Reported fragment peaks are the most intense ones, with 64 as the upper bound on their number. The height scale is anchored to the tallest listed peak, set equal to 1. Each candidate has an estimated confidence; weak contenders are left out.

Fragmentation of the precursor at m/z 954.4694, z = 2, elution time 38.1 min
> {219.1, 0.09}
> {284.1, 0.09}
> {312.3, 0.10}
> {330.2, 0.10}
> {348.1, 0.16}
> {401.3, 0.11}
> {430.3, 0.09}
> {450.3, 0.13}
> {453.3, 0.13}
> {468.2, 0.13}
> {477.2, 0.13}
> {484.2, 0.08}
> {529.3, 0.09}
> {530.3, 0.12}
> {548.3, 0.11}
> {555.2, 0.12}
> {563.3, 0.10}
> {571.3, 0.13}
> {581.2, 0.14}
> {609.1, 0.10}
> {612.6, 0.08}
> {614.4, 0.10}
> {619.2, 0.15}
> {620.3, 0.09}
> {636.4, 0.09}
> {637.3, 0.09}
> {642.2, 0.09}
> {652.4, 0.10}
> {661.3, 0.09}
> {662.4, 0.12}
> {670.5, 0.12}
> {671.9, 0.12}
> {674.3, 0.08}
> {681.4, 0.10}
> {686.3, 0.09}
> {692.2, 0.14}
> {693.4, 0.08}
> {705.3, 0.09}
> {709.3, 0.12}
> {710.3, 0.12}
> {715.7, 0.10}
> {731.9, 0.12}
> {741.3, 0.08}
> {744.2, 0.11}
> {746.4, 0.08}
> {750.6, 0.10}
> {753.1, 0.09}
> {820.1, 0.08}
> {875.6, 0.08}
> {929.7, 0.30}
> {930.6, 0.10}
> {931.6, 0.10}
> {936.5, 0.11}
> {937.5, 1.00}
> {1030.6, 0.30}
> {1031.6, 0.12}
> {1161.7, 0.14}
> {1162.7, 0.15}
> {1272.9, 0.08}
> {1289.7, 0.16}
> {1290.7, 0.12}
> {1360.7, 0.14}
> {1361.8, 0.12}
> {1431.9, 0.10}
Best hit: AM(+15.99)EEAAQMTPATMVAVLK (confidence 99%)
Share of listed intensity explained: 32% | Bond coverage: 10 of 17 | Observed mass: 1906.924 Da
Peak annotations: 219.1 b(2) | 330.2 b(3)-H2O | 348.1 b(3) | 430.3 y(4) | 477.2 b(4) | 529.3 y(5) | 530.3 b(5)-H2O | 548.3 b(5) | 619.2 b(6) | 929.7 y(9) | 930.6 y(9) isotope | 1030.6 y(10) | 1031.6 y(10) isotope | 1161.7 y(11) | 1289.7 y(12) | 1290.7 y(12) isotope | 1360.7 y(13) | 1361.8 y(13) isotope | 1431.9 y(14)

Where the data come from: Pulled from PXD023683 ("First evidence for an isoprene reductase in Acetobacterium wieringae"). Experimental condition: organism: enrichment culture (Acetobacterium wieringae and Comamonas sp.); material: cells; medium: H2/bicarbonate minimal medium; treatment: isoprene; time: 10 days. The protease here was trypsin. Spectra were recorded on Orbitrap Fusion Lumos using HCD fragmentation. Fragment tolerance: 0.5 m/z.